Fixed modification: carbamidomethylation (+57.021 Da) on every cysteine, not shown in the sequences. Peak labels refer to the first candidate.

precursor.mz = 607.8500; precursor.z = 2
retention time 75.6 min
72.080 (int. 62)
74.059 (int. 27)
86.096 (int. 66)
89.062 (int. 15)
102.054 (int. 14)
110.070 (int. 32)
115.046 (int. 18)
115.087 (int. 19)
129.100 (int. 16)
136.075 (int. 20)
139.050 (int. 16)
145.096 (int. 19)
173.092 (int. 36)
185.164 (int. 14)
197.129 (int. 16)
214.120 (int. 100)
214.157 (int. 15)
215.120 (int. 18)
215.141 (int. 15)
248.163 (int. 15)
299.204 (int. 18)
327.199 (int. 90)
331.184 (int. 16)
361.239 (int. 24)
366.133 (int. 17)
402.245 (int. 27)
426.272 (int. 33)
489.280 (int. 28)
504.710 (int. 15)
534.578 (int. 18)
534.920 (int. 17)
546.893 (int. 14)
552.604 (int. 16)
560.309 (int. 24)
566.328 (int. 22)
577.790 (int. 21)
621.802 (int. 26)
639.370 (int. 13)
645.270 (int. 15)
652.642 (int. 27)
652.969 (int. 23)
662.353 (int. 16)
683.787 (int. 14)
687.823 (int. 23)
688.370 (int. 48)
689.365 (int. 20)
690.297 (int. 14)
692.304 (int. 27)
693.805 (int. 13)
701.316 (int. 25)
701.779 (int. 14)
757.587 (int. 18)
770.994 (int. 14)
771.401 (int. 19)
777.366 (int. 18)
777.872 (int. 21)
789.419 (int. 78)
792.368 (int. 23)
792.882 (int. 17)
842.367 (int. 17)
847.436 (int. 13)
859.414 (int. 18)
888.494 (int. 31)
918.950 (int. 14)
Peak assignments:
- 72.080: V immonium
- 74.059: T immonium
- 86.096: L/I immonium
- 115.087: a1
- 214.120: b2
- 299.204: a3
- 327.199: b3
- 402.245: y4
- 426.272: b4
- 489.280: y5
- 560.309: y6
- 566.328: b6-18
- 688.370: y8
- 771.401: y9-18
- 789.419: y9
- 888.494: y10
Proposed peptide: [Carbamyl]-VALVTGAASGIGR - fairly high, 85%
Formula: C51H91N17O17; Calculated monoisotopic mass: 1213.6779 Da; Mass error: +6.2 ppm; Backbone bonds with an ion: 7 of 12; Protein match: 3-oxoacyl-ACP reductase (fabG3, I3R4S0); Measured neutral mass: 1213.685 Da; Order taken from the database: V1-A2, G6-A7, G10-R13

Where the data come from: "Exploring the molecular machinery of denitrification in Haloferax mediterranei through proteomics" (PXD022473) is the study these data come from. The sample originates from Haloferax mediterranei ATCC 33500. Experimental condition: strain: R-4 (ATCC 33500); material: membrane fraction (detergent micelles); genotype: wild type; treatment: anaerobic with 50 mM nitrate (denitrifying); time: 6 days anaerobic incubation; medium: 20% salt water with 0.5% yeast extract; extract: Triton X-100 solubilised membrane proteins; method: reversed-phase peptide LC, positive ESI QTOF, Auto MS/MS. Protease used: trypsin. Fragmentation by CID.